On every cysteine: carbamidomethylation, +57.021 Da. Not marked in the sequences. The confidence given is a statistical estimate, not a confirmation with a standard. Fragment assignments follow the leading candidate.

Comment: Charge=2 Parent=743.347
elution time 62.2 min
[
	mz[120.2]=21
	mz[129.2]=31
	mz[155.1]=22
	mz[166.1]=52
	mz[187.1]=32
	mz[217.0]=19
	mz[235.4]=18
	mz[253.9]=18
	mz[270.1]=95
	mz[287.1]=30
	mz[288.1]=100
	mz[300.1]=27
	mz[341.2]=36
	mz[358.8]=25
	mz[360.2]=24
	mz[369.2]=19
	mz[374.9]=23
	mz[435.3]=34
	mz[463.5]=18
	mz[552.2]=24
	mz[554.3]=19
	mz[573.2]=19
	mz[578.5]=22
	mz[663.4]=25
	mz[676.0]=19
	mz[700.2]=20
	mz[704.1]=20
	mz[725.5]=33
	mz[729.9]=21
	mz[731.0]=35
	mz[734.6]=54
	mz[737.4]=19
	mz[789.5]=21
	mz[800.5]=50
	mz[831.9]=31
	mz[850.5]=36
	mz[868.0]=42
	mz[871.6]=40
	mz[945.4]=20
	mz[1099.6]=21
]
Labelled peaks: 166.1 [y1]; 800.5 [y7]; 871.6 [y8]; 1099.6 [y10]; 187.1 [b2]; 288.1 [b3]; 270.1 [b3-H2O]; 369.2 [b4-H2O]; 734.6 [parent-H2O++]; 120.2 [imm. F]
Best candidate: ADTVDLAPHAEAEF
Est. probability: 90%
Mods: none; Calculated mass: 1484.6783 Da; Matched intensity: 39%; Protein's organism: Methylorubrum extorquens; Measured neutral mass: 1484.679 Da; Residues whose order the peaks leave open: A1-D2, D5-L6, P8-E13

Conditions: The biological material was derived from Methylorubrum extorquens PA1. Sample conditions: strain: PA1; material: bacterial cells; setting: in planta (Arabidopsis thaliana phyllosphere). The protease used was trypsin. Instrument used: Orbitrap Fusion. Fragmentation used: HCD. Expect fragment mass errors of up to 0.5 m/z.